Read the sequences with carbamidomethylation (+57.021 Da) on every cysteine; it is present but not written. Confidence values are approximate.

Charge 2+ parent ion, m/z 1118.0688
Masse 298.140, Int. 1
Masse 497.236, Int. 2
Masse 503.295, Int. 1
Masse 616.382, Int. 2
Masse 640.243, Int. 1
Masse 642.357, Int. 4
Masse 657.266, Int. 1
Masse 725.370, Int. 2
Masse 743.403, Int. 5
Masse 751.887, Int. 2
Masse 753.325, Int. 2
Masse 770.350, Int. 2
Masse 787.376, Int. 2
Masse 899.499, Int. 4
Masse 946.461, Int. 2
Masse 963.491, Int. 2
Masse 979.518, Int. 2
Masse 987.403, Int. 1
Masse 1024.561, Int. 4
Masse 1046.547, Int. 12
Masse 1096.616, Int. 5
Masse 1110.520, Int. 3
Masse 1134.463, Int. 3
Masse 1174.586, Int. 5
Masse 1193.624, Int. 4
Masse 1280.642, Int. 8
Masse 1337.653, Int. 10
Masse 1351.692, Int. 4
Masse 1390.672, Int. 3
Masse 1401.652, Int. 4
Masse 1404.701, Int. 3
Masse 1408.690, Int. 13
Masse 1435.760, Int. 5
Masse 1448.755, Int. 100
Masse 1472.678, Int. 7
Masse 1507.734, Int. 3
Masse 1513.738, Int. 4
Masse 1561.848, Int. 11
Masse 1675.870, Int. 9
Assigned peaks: 642.36: y6 | 657.27: b6-17 | 743.40: y7 | 770.35: b7-17 | 787.38: b7 | 899.50: y9 | 979.52: y18-18(2+) | 1046.55: y10 | 1193.62: y11 | 1280.64: y12 | 1351.69: y13 | 1448.76: y14 | 1561.85: y15 | 1675.87: y16
Top hit: TSANWNLPASFFGVTPAGLER
Probability: 99%
Mods: none
Chemical formula: C102H151N27O30
Matched intensity: 65%
Bonds covered: 10 of 20
Neutral mass: 2234.123 Da
Order not shown by the fragments: T1-W5, G13-V14, P16-R21

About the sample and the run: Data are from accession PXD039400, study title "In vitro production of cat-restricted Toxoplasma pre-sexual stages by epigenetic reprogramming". The study covers Homo sapiens and Toxoplasma gondii RH. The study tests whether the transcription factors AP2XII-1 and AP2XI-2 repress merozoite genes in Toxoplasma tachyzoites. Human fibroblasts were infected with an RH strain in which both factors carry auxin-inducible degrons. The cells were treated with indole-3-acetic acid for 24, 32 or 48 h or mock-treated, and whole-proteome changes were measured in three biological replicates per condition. Sample conditions: strain: RH AP2XII-1 mAID / AP2XI-2 mAID; material: infected human foreskin fibroblast cells; genotype: AP2XII-1 and AP2XI-2 conditional double knockdown (auxin-inducible degron); treatment: indole-3-acetic acid (AP2 depletion); time: 48 h; medium: DMEM with 10% fetal bovine serum. The sample was digested using trypsin. Data acquired on Q Exactive HF.